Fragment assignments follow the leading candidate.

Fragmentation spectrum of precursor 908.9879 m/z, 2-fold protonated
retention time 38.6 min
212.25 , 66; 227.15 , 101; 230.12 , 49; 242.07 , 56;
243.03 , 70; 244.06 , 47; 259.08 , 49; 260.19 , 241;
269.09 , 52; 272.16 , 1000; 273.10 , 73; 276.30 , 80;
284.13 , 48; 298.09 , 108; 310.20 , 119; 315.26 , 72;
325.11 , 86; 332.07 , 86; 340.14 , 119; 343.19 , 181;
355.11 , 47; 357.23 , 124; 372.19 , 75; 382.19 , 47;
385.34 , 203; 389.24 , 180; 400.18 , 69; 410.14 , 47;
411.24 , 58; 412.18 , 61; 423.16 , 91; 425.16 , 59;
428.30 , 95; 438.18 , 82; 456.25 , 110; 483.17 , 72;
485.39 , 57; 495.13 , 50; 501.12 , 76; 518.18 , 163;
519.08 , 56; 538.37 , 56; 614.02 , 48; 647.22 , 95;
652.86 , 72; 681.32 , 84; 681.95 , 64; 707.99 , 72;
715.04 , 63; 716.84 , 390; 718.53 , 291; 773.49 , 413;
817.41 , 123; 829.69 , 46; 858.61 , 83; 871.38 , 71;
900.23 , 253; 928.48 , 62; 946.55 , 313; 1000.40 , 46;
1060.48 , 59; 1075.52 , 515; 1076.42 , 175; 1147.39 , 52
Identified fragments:
276.30 → y2+ +TR
389.24 → y3+ +L
518.18 → y4+ +E
647.22 → y5+ +E
718.53 → y6+ +A
817.41 → y7+ +V
946.55 → y8+ +E
1075.52 → y9+ +E
538.37 → y9++
652.86 → y11++ +TK
681.32 → y12++ +G
716.84 → y13++ +A
773.49 → y14++ +I
858.61 → y16++ +GI
272.16 → b3+ +TGI
385.34 → b4+ +I
456.25 → b5+ +A
871.38 → b9+
1000.40 → b10+ +E
259.08 → y2-NH3+
372.19 → y3-NH3+
928.48 → y8-H2O+
438.18 → b5-H2O+
357.23 → a4+
428.30 → a5+
485.39 → a6+
900.23 → precursor-H2O++
519.08 → y4+ 13C
1076.42 → y9+ 13C
Putative peptide: TGIIAGTKEEVAEELTR, 0.99
Theoretical neutral mass: 1815.9578 Da | Precursor mass error: +1.9 ppm | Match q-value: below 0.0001 | Source protein: N-acetyl-S-alkylcysteine monooxygenase (cmoO, O34846) | Residues: 280-296 | Species: Bacillus subtilis | Neutral mass: 1815.961 Da

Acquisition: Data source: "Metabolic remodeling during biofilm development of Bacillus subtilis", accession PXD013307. The sample was sourced from Bacillus subtilis subsp. subtilis NCIB 3610 = ATCC 6051 = DSM 10. The sample: strain: NCIB 3610; material: pellicle biofilm cells; time: 32 h. Digestion of the proteins employed trypsin. Note that fragmentation was by HCD. The fragment scans are low resolution (about ±0.5 m/z).